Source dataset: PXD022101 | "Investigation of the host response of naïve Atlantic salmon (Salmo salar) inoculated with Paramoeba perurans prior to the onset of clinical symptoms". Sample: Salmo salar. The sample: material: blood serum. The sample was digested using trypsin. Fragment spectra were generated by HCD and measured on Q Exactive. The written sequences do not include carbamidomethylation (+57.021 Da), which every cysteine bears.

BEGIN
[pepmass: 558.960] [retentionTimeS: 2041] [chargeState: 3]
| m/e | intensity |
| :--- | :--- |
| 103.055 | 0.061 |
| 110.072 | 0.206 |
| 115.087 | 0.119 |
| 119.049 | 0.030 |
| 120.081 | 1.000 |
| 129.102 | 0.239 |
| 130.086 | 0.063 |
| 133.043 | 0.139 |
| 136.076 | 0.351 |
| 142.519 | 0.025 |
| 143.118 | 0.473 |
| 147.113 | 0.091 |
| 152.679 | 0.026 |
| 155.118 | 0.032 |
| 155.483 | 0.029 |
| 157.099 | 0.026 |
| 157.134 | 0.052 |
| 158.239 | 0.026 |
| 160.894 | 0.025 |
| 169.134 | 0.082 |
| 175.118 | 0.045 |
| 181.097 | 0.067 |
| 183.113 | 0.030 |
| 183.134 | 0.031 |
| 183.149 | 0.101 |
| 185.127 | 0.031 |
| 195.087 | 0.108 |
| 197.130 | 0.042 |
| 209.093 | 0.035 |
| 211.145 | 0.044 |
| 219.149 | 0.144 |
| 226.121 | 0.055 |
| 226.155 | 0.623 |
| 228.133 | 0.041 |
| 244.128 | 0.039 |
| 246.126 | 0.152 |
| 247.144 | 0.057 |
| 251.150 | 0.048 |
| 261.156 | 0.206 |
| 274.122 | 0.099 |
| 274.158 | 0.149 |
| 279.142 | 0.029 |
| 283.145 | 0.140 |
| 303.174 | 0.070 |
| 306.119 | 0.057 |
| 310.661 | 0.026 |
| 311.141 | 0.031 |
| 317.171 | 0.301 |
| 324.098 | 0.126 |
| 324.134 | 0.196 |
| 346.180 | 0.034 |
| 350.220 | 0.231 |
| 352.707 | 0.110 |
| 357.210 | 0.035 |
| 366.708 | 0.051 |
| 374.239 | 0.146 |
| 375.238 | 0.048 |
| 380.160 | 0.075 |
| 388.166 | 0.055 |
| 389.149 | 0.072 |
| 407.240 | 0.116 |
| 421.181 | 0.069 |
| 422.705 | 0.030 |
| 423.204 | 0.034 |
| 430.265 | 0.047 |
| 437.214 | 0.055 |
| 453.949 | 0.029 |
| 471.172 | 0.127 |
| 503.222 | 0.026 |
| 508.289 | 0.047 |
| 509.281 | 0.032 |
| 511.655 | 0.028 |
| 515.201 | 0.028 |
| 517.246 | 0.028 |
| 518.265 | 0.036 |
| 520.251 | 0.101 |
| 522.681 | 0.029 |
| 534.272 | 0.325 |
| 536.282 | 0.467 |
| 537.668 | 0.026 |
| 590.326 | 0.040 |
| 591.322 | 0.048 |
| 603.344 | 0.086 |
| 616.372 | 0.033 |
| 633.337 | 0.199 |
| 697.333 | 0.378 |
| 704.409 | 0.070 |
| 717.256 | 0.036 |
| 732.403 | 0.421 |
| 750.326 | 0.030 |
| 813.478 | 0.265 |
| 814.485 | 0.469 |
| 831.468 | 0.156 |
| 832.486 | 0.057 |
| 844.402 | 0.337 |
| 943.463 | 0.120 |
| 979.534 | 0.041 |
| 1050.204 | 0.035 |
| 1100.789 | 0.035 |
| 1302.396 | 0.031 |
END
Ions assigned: 110.072 is H immonium, 120.081 is F immonium, 129.102 is y1-H2O, 130.086 is y1-NH3, 133.043 is C(cam) immonium, 136.076 is Y immonium, 147.113 is y1, 169.134 is int PV-CO, 195.087 is int HG, 197.130 is int PV, 219.149 is int VF-CO, 228.133 is int LN, 244.128 is y2-NH3, 246.126 is int CL-CO, 247.144 is int VF, 251.150 is int LH, 261.156 is y2, 274.122 is int CL, 283.145 is int FY-CO, 311.141 is int FY, 317.171 is b6^2, 350.220 is b3, 357.210 is y3-NH3, 366.708 is b7^2, 374.239 is y3, 388.166 is int CLN, 407.240 is b4, 421.181 is int HGEP, 422.705 is y6^2, 437.214 is int LHGE, 471.172 is int FYC, 508.289 is a5, 517.246 is y4-NH3, 534.272 is y4, 536.282 is b5, 633.337 is b6, 697.333 is y5, 704.409 is a7, 732.403 is b7, 831.468 is b8, 844.402 is y6, 943.463 is y7
Plausible peptides:
#1 VLHGEPVVFYCLNK | 99%
Chemical formula: C78H119N19O20S; Matched intensity: 60%; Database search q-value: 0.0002; Order not fixed by the main ion series: V1-H3